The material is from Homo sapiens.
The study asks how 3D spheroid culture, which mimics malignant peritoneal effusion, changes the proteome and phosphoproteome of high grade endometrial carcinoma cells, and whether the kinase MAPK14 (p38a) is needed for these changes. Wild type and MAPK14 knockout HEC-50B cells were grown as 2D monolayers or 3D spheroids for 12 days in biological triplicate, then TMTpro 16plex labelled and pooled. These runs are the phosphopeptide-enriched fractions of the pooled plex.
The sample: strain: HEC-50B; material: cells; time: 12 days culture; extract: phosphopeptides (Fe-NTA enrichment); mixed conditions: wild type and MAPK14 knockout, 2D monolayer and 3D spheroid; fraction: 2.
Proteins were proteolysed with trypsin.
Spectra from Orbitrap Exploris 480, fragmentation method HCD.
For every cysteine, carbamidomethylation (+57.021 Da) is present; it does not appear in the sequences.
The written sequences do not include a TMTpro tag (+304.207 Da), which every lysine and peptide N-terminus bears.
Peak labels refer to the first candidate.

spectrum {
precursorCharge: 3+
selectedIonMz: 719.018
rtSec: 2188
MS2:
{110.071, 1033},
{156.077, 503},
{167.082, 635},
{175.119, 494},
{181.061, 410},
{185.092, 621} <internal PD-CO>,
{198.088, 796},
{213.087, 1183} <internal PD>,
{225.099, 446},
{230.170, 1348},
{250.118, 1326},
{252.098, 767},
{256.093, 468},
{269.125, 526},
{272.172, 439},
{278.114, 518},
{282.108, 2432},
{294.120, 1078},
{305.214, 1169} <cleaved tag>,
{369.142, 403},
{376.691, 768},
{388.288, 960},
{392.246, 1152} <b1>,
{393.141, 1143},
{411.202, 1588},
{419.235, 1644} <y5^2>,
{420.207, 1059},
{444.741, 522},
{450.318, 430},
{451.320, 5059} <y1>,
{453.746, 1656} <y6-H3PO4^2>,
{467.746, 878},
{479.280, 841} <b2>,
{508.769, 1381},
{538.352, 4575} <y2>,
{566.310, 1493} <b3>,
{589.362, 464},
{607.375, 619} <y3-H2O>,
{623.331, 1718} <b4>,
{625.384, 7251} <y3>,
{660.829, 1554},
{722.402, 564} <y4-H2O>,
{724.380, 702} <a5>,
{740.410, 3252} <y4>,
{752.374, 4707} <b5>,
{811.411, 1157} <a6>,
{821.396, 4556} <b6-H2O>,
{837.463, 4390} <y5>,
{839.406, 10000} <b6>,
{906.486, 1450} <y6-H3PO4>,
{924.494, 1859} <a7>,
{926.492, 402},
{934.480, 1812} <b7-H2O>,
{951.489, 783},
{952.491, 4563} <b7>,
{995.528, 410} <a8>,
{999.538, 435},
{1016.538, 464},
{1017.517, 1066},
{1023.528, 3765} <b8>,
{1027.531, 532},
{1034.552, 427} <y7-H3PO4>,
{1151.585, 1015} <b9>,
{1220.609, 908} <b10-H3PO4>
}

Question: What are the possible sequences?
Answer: SSSGESLAQS(ph)PDSSK, 99%

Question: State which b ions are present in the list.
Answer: b1, b2, b3, b4, b5, b6, b7, b8 and b9.